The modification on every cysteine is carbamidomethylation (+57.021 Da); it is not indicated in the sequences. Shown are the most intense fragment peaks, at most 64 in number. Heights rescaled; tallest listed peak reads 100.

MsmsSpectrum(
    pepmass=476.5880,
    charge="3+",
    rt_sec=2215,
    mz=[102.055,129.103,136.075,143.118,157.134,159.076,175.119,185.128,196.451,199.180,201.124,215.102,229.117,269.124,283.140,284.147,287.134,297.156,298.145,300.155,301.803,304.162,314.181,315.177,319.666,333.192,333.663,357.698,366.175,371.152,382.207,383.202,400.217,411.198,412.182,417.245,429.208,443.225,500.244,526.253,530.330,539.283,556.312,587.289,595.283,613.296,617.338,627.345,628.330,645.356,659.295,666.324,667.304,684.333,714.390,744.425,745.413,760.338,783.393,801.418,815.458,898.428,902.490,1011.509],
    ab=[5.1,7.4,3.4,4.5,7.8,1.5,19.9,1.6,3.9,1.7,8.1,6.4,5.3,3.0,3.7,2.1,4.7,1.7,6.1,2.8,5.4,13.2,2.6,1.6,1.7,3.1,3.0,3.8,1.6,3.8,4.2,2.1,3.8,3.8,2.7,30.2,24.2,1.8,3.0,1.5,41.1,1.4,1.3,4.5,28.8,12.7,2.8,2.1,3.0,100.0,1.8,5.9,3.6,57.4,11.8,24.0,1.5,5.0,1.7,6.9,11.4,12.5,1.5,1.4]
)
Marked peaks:
Imm-E: 102.055
internal SA: 159.076
y1: 175.119
internal DL-CO: 201.124
internal VD: 215.102
internal DL: 229.117
y2-NH3: 287.134
b3-NH3: 297.156
b6-H2O 2+: 298.145
y2: 304.162
b3: 314.181
b7-H2O 2+: 333.663
internal ADPS: 371.152
b8-H2O 2+: 383.202
y3-NH3: 400.217
b4-H2O: 411.198
b4-NH3: 412.182
y3: 417.245
b4: 429.208
b5: 526.253
y4: 530.330
b6-H2O: 595.283
b6: 613.296
y5-H2O: 627.345
y5-NH3: 628.330
y5: 645.356
b7-H2O: 666.324
b7-NH3: 667.304
b7: 684.333
y6: 744.425
b8: 783.393
y7: 815.458
b9: 898.428
y8: 902.490
b10: 1011.509
Top candidate: KNADPSAVDLLER
Estimated confidence: 0.99
PTMs: none
Calculated monoisotopic mass: 1426.7416 Da
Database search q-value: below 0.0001
Precursor neutral mass: 1426.742 Da
Peptide ends: one end was not made by the enzyme
Stretches of unproven order: K1-A3

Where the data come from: The analysed material came from Sordaria macrospora. Protease used: trypsin.